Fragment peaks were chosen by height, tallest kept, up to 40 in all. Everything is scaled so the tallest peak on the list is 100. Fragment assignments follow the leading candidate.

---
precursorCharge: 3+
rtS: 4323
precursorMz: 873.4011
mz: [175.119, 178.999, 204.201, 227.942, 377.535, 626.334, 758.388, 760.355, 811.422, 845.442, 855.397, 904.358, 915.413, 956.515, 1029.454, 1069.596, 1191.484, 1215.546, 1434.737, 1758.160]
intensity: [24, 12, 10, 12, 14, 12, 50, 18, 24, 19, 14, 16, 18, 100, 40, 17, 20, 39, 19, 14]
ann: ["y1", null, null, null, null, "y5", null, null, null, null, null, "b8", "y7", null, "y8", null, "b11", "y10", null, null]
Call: YMNGHSDVVMGLVSVNC[Carbamidomethyl]ESLHNR (confidence 90%)
Elemental formula: C108H172N34O36S3
Theoretical neutral mass: 2617.1836 Da
Precursor error: -0.8 ppm
Backbone bonds with an ion: 7 of 22
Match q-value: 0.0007
From protein: Cystathionine gamma-lyase (CTH, P32929)

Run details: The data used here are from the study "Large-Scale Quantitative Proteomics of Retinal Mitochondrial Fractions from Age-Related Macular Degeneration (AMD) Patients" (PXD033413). Sample from Homo sapiens. Experimental condition: material: retinal pigment epithelium, organelle-enriched fraction; clinical group: no AMD (Minnesota Grading System stage 1). Digestion was done with trypsin. MS/MS acquired on Orbitrap Fusion Lumos.